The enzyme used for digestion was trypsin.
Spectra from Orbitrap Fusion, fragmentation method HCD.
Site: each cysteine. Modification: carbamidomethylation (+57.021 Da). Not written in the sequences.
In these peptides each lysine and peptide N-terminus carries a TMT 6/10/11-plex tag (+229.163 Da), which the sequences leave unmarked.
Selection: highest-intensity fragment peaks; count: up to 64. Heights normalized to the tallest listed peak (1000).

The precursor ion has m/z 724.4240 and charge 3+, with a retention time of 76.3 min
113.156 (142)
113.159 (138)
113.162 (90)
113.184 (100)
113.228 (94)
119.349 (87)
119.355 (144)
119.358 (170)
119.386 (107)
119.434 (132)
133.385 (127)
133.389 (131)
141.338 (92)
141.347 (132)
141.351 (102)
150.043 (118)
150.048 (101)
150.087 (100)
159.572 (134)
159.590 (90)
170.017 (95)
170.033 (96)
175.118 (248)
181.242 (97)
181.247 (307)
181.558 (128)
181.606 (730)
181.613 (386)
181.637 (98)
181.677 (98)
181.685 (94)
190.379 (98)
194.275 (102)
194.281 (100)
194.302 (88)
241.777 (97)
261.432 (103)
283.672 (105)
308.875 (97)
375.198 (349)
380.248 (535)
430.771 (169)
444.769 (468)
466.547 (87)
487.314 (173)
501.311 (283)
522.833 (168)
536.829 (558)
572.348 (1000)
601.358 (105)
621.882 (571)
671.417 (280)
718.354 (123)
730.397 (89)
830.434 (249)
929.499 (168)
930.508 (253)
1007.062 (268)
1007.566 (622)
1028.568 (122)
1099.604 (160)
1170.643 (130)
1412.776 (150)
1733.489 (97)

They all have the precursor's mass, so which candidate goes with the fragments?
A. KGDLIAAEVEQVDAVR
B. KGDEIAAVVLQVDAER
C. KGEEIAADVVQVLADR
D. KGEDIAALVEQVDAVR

B - KGDEIAAVVLQVDAER. In terms of matched b and y ions, the counts are 3 for A, 15 for B, 1 for C and 8 for D.

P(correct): 99%
Fragment assignments:
572.348 b7^2
621.882 b8^2
536.829 b6^2
380.248 b3^2
444.769 b4^2
375.198 y3
501.311 b5^2
671.417 b9^2
830.434 y7
175.118 y1
929.499 y8
1099.604 y10
1412.776 y13
1170.643 y11
1028.568 y9